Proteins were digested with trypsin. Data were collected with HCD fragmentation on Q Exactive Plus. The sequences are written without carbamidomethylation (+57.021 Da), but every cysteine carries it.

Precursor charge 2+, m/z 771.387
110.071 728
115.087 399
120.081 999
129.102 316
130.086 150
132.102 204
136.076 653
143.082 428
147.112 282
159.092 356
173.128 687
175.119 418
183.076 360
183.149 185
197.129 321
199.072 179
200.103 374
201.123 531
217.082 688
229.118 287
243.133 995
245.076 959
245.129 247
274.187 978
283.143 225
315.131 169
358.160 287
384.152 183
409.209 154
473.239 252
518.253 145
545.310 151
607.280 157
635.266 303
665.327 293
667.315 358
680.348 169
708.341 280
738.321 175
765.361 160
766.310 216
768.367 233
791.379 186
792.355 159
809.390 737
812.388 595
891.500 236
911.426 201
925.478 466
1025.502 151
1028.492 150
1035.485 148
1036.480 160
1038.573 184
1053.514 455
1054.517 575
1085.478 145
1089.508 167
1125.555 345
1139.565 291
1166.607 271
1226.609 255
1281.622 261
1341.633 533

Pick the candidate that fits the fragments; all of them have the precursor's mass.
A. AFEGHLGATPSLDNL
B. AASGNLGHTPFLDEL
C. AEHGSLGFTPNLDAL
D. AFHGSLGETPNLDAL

B (AASGNLGHTPFLDEL). The matched b and y ions number 1 for A, 8 for B, 1 for C and 1 for D.

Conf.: 99%
Peak annotations:
120.081,F immonium
243.133,y2-H2O
809.390,b9
110.071,H immonium
1054.517,b11 isotope
1053.514,b11
143.082,b2
115.087,a2
358.160,y3-H2O
708.341,b8
1166.607,b12
1281.622,b13
473.239,int. PFLD
132.102,y1
791.379,b9-H2O
384.152,b5-NH3
680.348,a8
1036.480,b11-NH3
792.355,b9-NH3
1028.492,y9
518.253,b11-H2O++